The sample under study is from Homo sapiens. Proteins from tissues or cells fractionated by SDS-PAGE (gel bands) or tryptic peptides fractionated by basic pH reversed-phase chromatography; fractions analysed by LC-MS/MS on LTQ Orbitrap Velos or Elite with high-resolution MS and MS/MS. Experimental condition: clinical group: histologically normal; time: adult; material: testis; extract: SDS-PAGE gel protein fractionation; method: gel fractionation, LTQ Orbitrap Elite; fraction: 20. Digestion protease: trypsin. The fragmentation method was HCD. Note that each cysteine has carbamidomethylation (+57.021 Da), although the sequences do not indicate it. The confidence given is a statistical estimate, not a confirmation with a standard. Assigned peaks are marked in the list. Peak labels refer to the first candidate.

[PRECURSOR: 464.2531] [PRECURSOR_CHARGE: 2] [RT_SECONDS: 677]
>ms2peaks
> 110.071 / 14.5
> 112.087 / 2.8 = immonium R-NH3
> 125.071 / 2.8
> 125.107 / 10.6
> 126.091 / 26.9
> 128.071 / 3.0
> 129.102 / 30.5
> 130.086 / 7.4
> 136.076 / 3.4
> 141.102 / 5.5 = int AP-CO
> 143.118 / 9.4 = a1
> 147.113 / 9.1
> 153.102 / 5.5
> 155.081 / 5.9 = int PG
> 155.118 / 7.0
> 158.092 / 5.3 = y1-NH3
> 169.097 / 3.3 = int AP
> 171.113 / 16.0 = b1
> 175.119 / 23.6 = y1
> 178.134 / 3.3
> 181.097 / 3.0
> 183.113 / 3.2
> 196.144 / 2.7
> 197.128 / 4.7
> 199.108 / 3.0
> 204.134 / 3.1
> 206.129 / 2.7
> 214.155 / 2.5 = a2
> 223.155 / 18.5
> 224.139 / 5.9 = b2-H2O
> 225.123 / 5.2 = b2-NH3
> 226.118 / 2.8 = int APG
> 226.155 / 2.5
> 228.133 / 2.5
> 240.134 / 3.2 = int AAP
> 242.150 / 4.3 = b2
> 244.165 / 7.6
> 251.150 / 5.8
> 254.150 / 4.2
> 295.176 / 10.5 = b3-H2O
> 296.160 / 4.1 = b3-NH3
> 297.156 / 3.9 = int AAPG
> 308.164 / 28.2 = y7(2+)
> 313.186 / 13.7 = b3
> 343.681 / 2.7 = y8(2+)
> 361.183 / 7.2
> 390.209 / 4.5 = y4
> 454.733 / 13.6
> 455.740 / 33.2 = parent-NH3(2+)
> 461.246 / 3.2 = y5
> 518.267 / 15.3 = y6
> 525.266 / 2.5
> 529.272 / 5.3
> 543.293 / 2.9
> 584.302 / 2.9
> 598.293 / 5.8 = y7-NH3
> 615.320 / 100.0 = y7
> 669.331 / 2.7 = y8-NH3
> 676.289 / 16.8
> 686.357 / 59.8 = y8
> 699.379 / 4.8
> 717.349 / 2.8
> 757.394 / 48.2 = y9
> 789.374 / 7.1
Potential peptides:
1) (ac)-KAAPGAAGSR	99%
Calculated monoisotopic mass: 926.4934 Da
Share of listed intensity explained: 63%
Cleavages seen: 7 of 9
Precursor neutral mass: 926.492 Da
Stretches of unproven order: A7-S9